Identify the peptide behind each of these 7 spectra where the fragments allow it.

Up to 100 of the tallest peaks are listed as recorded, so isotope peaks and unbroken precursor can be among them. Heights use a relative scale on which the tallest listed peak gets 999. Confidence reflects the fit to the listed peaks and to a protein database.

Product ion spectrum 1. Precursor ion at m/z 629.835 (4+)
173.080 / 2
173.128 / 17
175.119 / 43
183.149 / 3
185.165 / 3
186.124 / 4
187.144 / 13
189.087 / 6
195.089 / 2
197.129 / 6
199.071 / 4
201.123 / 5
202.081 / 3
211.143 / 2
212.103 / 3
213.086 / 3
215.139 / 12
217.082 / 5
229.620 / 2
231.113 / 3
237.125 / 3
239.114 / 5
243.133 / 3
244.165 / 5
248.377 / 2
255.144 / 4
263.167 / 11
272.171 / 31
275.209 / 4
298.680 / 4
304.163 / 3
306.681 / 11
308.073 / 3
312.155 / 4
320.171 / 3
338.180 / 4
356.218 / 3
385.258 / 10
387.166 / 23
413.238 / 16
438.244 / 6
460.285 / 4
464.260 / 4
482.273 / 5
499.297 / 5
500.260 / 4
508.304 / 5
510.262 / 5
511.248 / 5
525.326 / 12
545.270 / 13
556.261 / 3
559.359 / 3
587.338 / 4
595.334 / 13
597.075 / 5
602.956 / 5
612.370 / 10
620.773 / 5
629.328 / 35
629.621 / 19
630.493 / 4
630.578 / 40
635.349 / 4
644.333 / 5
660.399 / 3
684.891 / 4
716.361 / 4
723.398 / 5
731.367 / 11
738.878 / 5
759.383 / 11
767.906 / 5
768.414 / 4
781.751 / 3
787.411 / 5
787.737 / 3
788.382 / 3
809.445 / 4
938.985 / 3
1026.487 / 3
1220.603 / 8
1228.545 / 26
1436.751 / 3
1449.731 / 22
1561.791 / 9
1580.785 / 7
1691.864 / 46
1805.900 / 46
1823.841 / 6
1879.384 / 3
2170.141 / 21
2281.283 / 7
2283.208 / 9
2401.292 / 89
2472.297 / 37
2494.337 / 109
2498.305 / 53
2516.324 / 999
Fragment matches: y1 +R 175.12 | y4 +PPR 525.33 | y4++ 263.17 | y5++ +S 306.68 | y6++ +V 356.22 | y7++ +N 413.24 | y11++ 635.35 | b14 1449.73 | b16 +LE 1691.86 | b17 +N 1805.90 | y4-NH3 508.30 | y5-NH3 595.33 | b14-H2O++ 716.36 | precursor 2516.32
Best match: DTLTSRPAQGVVTTLENVSPPRR with a sodium ion in place of a proton (+21.982 Da) (unlocalised)
Confidence: 0.40
Competing matches: something unlisted (0.60)

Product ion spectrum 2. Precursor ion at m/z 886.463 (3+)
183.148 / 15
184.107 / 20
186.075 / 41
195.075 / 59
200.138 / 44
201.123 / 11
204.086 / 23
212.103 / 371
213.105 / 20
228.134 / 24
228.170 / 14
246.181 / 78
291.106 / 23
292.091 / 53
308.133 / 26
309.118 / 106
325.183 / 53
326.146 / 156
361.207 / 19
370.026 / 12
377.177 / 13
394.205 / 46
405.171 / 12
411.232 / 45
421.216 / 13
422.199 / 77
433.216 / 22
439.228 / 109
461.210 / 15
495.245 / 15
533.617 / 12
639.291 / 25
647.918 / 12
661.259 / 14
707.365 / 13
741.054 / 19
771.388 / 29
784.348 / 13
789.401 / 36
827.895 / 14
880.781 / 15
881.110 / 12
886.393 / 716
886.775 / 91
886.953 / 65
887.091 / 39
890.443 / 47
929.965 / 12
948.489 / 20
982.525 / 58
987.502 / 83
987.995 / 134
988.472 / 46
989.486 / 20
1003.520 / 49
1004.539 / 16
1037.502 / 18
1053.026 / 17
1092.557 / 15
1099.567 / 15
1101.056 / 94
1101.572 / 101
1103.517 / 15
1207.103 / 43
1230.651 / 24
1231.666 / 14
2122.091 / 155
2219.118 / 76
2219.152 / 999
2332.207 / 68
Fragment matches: y2 +VK 246.18 | y3 +D 361.21 | y7 789.40 | y8 +T 890.44 | y9 +L 1003.52 | y11 +NI 1230.65 | y17++ 948.49 | y19 +PE 2122.09 | y20 +P 2219.15 | y21 +L 2332.21 | b2 +NP 212.10 | b3 +N 326.15 | b4 +L 439.23 | b14++ 771.39 | b20++ 1092.56 | y2-H2O 228.17 | y19-NH3++ 1053.03 | y20-H2O++ 1101.06 | y20-NH3++ 1101.57 | b2-NH3 195.08 | b3-H2O 308.13 | b3-NH3 309.12 | b4-H2O 421.22 | b4-NH3 422.20 | a2 184.11 | a4 411.23 | precursor-NH3+++ 880.78 | int NL-CO 200.14 | int TV 201.12 | int NL 228.13 | int PNL 325.18 | b2 iso1 213.11 | precursor-NH3+++ iso1 881.11
Best match: NPNLPPETVDSLKNILTSNNIDVK + a sodium ion in place of a proton (+21.982 Da) (site open)
Confidence: 0.90

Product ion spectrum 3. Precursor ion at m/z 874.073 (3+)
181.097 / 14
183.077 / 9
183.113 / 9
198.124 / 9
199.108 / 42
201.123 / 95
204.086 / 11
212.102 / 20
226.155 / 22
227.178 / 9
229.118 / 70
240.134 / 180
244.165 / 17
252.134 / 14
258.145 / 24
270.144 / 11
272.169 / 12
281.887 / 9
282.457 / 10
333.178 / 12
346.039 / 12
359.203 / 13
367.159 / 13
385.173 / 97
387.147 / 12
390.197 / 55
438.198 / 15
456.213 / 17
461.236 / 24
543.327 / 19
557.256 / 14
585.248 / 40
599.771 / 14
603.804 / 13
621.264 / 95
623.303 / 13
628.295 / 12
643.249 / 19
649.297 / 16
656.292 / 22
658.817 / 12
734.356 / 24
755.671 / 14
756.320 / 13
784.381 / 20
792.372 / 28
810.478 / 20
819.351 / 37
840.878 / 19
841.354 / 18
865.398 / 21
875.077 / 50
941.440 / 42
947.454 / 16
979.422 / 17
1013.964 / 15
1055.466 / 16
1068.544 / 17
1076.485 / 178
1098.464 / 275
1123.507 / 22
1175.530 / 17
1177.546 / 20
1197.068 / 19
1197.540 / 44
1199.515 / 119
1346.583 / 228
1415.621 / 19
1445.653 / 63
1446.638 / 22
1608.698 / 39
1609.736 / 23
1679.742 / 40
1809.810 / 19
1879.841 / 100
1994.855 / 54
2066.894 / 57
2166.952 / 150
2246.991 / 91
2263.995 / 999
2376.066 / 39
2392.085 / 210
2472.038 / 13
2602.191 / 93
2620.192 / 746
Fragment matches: none made
Best match: no confident match

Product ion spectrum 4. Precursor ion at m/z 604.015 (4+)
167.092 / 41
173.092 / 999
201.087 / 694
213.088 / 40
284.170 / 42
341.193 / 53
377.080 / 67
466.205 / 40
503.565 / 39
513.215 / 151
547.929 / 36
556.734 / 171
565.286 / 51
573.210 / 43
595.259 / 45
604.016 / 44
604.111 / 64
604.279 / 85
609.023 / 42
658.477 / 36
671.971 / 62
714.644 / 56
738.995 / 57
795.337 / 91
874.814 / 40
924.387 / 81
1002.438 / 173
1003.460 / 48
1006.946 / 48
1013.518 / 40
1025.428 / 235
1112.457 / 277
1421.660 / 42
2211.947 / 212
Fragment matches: y2 +H[Carbamidomethyl]K 341.19 | y4 +SH 565.29 | y6 +DD 795.34 | y7 +E 924.39 | y8 +T 1025.43 | y8++ 513.22 | y9 +S 1112.46 | y9++ 556.73 | y17++ 1006.95 | y18+++ +E 714.64 | b2 +AE 201.09 | a2 173.09 | precursor++++ 604.02
Best match: AEAEENEKETAVSTEDDSHH[Carbamidomethyl]K
Confidence: 0.20
Competing matches: AEAEENEKETAVSTEDDSH[Carbamidomethyl]HK (0.15); something unlisted (0.65)
The doubt is over which residue is modified.

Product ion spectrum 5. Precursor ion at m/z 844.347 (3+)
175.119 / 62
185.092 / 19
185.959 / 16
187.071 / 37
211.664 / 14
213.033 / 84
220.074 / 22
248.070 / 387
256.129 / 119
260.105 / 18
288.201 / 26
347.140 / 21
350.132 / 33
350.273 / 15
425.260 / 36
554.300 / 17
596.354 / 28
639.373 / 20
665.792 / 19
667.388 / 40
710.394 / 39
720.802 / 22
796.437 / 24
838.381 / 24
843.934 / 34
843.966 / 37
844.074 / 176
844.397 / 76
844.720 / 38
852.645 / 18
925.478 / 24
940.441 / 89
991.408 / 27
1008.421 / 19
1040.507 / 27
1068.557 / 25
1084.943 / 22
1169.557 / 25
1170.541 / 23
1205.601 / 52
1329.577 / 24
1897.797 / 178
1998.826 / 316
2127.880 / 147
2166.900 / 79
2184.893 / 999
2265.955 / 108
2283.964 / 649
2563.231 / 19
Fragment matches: y1 +R 175.12 | y2 +L 288.20 | y3 +H 425.26 | y4 +E 554.30 | y5 +L 667.39 | y6 +E 796.44 | y7 +E 925.48 | y8 +D 1040.51 | y9 +E 1169.56 | y10 +C[Carbamidomethyl] 1329.58 | y15 1897.80 | y16 +T 1998.83 | y17 +E 2127.88 | y18 +G 2184.89 | y19 +V 2283.96 | b2 +SC[Carbamidomethyl] 248.07 | b3 +V 347.14 | y11-NH3++ 720.80 | y16-NH3++ 991.41 | y18-H2O 2166.90 | y19-H2O 2265.96 | a2 220.07 | int GE 187.07 | int C[Carbamidomethyl]V 260.11
Best match: SC[Carbamidomethyl]VGETTESTQC[Carbamidomethyl]EDEELEHLR with a sodium ion in place of a proton (+21.982 Da); the site is not settled
Confidence: 0.90

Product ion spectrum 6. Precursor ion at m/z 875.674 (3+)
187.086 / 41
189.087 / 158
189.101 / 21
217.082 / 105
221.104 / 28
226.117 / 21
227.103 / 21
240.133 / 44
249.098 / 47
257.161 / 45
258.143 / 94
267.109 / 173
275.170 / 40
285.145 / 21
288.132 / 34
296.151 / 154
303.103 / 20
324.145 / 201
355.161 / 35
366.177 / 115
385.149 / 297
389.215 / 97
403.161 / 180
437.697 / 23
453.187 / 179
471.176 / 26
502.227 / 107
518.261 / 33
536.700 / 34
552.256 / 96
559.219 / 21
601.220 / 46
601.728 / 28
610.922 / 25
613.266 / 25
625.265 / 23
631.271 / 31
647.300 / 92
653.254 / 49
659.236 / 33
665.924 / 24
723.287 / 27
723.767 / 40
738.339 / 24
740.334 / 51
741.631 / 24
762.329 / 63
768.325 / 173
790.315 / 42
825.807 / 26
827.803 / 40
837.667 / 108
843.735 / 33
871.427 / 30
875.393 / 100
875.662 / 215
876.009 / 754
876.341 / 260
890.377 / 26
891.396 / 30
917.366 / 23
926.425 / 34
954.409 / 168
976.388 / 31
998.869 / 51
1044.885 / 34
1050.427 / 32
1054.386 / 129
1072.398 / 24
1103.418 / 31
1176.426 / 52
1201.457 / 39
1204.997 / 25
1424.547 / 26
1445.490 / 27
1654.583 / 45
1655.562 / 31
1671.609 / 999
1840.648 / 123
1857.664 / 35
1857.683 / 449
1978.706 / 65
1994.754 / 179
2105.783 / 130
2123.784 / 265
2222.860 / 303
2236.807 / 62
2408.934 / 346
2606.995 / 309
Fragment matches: y2 +QK 275.17 | y3 +N 389.22 | y4 +E 518.26 | y5 +E 647.30 | y6 +D 762.33 | y7 +Q 890.38 | y8 +C[Carbamidomethyl] 1050.43 | y9 +E[Cation:Na] 1201.46 | y9++ 601.22 | y11 +ED 1445.49 | y13 +PE 1671.61 | y14 +W 1857.68 | y15 +H 1994.75 | y16 +E 2123.78 | y17 +V 2222.86 | y18 +W 2408.93 | b2 +DT 217.08 | b3 +W 403.16 | b4 +V 502.23 | b5 +E 631.27 | b6 +H 768.33 | b7 +W 954.41 | b15 1978.71 | b16++ +E 1054.39 | b17 +E 2236.81 | y2-H2O 257.16 | y2-NH3 258.14 | y13-NH3 1654.58 | y13-NH3++ 827.80 | y14-NH3 1840.65 | y16-H2O 2105.78 | y17-NH3++ 1103.42 | b3-H2O 385.15 | b5-H2O 613.27 | a2 189.09 | a6 740.33 | int PE 227.10 | int EH-H2O 249.10 | int EH 267.11 | int TW 288.13 | int HW-CO 296.15 | int HW 324.15 | int VEH 366.18 | int EHW 453.19 | int PEED 471.18 | int WVEH 552.26 | y9++ iso1 601.73
Best match: DTWVEHWPEEDEC[Carbamidomethyl]QDEENQK and a sodium ion in place of a proton (+21.982 Da), position not fixed by the fragments
Confidence: 0.90

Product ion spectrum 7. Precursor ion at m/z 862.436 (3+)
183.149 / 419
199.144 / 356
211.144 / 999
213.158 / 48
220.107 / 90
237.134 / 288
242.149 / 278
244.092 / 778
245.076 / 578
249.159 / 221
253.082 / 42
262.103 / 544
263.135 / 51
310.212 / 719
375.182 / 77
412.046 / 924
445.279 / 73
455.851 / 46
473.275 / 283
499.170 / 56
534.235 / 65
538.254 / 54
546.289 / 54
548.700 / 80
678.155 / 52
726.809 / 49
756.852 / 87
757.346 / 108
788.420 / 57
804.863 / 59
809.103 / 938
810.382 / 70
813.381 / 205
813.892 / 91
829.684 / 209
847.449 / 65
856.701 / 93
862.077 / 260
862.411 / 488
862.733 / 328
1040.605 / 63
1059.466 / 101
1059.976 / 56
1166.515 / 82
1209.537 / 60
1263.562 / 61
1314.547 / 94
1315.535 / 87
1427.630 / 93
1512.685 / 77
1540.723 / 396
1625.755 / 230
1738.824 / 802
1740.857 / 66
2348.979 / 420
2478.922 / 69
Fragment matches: y2 +QD 262.10 | y3 +I 375.18 | y4 +Y 538.25 | y7 +PLV 847.45 | b2 +VV 199.14 | b9 1059.47 | b13 1512.69 | b13++ 756.85 | b14 +L 1625.76 | b14++ 813.38 | b15 +I 1738.82 | y2-H2O 244.09 | y2-NH3 245.08 | b14-NH3++ 804.86 | int PLV 310.21 | int PLVY 473.28
Best match: VVSMDENFHPLNELIPLVYIQD
Confidence: 0.90
Bond coverage: 8 of 21

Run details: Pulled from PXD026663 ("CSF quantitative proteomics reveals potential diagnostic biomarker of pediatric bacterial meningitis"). The biological source of the sample is Homo sapiens. CSF 50 ul, RapigestSF denaturation, DTT reduction, IAM alkylation, overnight trypsin digestion, desalting; nanoLC (EASY-nLC 1000) Q Exactive Plus, 120 min gradient, DDA HCD. Proteolysis was carried out with trypsin. Fragments with a clear isotope pattern were recalculated as singly charged ions.